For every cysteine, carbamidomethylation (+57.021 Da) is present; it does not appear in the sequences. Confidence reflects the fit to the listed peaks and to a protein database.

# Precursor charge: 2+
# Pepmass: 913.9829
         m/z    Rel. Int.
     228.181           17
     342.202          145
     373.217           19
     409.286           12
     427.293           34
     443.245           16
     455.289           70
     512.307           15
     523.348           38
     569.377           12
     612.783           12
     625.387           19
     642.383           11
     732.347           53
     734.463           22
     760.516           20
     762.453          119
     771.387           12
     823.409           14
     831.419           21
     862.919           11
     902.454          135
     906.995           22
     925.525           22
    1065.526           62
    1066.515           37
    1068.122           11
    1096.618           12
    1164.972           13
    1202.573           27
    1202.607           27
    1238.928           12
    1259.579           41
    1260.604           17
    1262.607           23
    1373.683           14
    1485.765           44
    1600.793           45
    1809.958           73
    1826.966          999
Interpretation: ILDLLGHYAVMNNPTR
Confidence: secure
Runners-up: none
Modifications: none; Elemental formula: C81H131N23O23S; Monoisotopic mass: 1825.9509 Da; Explained intensity: 80%; Bonds covered: 10 of 15; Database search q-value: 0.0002; Precursor neutral mass: 1825.951 Da; Peptide ends: one end was not made by the enzyme; Order not fixed by the main ion series: M11-N13, P14-R16
Assignments:
  373.22 y3
  732.35 y6
  831.42 y7
  902.45 y8
  1065.53 y9
  1202.57 y10
  1259.58 y11
  1485.77 y13
  1600.79 y14
  342.20 b3
  455.29 b4
  625.39 b6
  762.45 b7
  925.53 b8
  427.29 a4
  1826.97 precursor

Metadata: Species: Homo sapiens. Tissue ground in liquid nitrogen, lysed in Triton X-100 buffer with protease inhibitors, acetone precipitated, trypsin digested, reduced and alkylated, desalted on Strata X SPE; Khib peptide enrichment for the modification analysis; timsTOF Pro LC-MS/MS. The protease used was trypsin. Instrument = timsTOF Pro. Charge deconvolution was applied to those fragments whose charge was readable.